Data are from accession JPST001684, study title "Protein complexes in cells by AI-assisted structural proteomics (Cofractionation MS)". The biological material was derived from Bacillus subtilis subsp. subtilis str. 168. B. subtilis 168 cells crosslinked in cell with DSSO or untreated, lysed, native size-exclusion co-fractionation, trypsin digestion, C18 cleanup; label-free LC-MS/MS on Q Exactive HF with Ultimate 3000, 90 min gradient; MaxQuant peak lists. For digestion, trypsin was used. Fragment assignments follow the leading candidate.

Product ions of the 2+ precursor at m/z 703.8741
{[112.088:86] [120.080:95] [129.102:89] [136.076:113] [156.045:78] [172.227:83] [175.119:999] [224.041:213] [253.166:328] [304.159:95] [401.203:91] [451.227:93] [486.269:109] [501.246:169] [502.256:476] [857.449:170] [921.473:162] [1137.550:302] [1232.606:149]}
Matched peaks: y1 at 175.119, b2-NH3 at 253.166, y10 at 1137.550, b8 at 857.449, y8 at 921.473, b11 at 1232.606, b4 at 486.269, immonium F at 120.080, y2 at 304.159, y3 at 451.227, immonium R-NH3 at 112.088
Ranking:
#1 LRSEASNVVFER | 99%
Modified residues: none | Elemental formula: C60H99N19O20 | Matched intensity: 66% | Bonds covered: 6 of 11 | Species: Bacillus subtilis